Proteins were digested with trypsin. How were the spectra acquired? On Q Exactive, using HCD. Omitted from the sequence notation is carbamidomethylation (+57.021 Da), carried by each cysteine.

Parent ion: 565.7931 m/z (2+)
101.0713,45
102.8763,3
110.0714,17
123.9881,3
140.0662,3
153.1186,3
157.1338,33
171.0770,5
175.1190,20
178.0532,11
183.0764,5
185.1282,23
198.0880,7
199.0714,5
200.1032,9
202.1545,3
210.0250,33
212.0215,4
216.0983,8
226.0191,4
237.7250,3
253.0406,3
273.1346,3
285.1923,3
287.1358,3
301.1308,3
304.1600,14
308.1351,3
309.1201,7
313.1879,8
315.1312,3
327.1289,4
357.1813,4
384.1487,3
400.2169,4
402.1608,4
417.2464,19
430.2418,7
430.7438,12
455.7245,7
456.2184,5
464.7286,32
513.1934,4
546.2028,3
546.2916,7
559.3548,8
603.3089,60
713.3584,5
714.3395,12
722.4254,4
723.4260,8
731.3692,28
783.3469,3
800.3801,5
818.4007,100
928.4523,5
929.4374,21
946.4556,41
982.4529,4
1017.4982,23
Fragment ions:
175.1190 y1
304.1600 y2
417.2464 y3
546.2916 y4
603.3089 y5
731.3692 y6
818.4007 y7
946.4556 y8
1017.4982 y9
185.1282 b2
313.1879 b3
400.2169 b4
714.3395 b7
287.1358 y2-NH3
713.3584 y6-H2O
357.1813 y6-H2O(2+)
800.3801 y7-H2O
928.4523 y8-H2O
929.4374 y8-NH3
464.7286 y8-H2O(2+)
157.1338 a2
285.1923 a3
198.0880 int(QS-H2O)
200.1032 int(AQ)
216.0983 int(QS)
315.1312 int(QGE)
402.1608 int(SQGE)
101.0713 immonium Q
Peptide candidates:
1. LAQSQGEIER, 99%
Modifications: none
Bond coverage: 9 of 9
Order not shown by the fragments: none